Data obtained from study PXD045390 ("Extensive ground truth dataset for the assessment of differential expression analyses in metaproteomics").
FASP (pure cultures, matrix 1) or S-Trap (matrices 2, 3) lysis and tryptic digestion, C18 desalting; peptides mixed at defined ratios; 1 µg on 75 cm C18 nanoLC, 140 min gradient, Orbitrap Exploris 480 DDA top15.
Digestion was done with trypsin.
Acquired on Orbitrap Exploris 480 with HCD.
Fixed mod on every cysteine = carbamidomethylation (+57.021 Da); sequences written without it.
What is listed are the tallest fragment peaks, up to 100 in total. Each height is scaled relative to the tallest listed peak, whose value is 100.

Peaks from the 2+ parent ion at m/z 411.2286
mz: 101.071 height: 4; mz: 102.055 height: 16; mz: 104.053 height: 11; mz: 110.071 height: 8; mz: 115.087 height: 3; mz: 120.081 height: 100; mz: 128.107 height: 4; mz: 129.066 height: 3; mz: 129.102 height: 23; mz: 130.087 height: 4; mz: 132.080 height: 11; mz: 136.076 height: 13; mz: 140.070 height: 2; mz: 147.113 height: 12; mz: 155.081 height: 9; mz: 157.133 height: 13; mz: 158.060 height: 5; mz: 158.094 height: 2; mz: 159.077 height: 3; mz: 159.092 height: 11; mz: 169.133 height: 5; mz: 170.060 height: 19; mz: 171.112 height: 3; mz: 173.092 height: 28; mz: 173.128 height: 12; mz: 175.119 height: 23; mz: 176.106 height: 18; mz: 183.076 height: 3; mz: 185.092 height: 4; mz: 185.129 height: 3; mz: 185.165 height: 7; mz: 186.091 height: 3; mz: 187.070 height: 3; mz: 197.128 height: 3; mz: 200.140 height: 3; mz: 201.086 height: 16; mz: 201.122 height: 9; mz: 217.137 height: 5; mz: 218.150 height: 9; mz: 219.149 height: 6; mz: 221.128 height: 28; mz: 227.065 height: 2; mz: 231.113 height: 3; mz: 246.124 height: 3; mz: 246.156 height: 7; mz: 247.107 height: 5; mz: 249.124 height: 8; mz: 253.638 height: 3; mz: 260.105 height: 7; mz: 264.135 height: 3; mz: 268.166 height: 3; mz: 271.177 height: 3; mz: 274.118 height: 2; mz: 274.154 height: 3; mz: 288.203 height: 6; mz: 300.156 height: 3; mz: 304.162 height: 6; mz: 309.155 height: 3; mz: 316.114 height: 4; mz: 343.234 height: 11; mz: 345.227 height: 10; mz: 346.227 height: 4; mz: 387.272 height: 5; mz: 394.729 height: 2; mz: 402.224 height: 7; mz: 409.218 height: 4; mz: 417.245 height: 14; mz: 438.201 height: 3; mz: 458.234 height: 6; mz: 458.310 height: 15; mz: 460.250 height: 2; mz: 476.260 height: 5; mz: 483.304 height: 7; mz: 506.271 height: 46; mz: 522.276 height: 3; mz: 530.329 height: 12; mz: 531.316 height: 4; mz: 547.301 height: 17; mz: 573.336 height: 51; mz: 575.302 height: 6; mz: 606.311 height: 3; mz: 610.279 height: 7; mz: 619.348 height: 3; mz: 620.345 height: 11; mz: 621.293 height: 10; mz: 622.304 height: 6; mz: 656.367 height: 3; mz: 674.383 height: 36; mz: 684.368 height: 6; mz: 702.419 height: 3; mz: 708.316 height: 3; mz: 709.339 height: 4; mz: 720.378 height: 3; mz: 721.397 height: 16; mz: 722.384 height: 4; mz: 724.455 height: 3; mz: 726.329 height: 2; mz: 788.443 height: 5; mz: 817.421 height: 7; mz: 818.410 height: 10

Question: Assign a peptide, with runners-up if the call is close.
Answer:
1) FTDAVIR, probability 0.99

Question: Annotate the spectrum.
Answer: y1 = 175.12; y2 = 288.20; y3 = 387.27; y4 = 458.31; y5 = 573.34; y6 = 674.38; b2 = 249.12; y1-NH3 = 158.09; y2-NH3 = 271.18; y6-H2O = 656.37; b2-H2O = 231.11; a2 = 221.13; parent-H2O++ = 402.22; F immonium = 120.08

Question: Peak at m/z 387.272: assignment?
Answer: m/z 387.272 is labelled y3, which refers to the last 3 residues (VIR), charge 1+.

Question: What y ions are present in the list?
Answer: y1, y2, y3, y4, y5 and y6.

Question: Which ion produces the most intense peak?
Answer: m/z 120.081 represents F immonium, namely the immonium ion of phenylalanine.